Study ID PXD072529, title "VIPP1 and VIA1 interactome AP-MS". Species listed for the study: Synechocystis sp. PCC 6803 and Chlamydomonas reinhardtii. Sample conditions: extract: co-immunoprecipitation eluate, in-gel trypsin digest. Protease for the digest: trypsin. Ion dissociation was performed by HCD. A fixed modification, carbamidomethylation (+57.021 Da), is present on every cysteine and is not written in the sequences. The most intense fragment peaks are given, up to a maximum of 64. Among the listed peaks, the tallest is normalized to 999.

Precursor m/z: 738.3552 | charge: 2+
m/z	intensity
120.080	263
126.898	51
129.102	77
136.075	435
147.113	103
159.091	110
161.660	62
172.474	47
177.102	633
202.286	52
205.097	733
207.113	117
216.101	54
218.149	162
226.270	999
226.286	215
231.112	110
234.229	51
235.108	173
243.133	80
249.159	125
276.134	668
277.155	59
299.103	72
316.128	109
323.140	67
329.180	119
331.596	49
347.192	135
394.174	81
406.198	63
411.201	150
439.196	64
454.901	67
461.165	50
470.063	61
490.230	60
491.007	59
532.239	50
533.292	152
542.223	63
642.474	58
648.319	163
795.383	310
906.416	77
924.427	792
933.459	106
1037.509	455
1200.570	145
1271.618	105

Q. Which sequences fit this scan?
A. GFAYIEFDSVEAK (prob. 99%)

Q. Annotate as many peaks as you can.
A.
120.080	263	imm(F)
126.898	51	n/a
129.102	77	y1-H2O+
136.075	435	imm(Y)
147.113	103	y1+
159.091	110	n/a
161.660	62	n/a
172.474	47	n/a
177.102	633	a2+
202.286	52	n/a
205.097	733	b2+
207.113	117	int AY-CO
216.101	54	n/a
218.149	162	y2+
226.270	999	n/a
226.286	215	n/a
231.112	110	n/a
234.229	51	n/a
235.108	173	int AY
243.133	80	int IE
249.159	125	int YI-CO
276.134	668	b3+
277.155	59	int YI
299.103	72	n/a
316.128	109	n/a
323.140	67	n/a
329.180	119	y3-H2O+
331.596	49	n/a
347.192	135	y3+
394.174	81	n/a
406.198	63	int YIE
411.201	150	a4+
439.196	64	b4+
454.901	67	n/a
461.165	50	n/a
470.063	61	n/a
490.230	60	n/a
491.007	59	n/a
532.239	50	n/a
533.292	152	y5+
542.223	63	n/a
642.474	58	n/a
648.319	163	y6+
795.383	310	y7+
906.416	77	y8-H2O+
924.427	792	y8+
933.459	106	n/a
1037.509	455	y9+
1200.570	145	y10+
1271.618	105	y11+

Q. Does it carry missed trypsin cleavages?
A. It has none.

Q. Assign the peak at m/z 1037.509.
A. At m/z 1037.509: y9+, corresponding to the last 9 residues (IEFDSVEAK), charge 1+.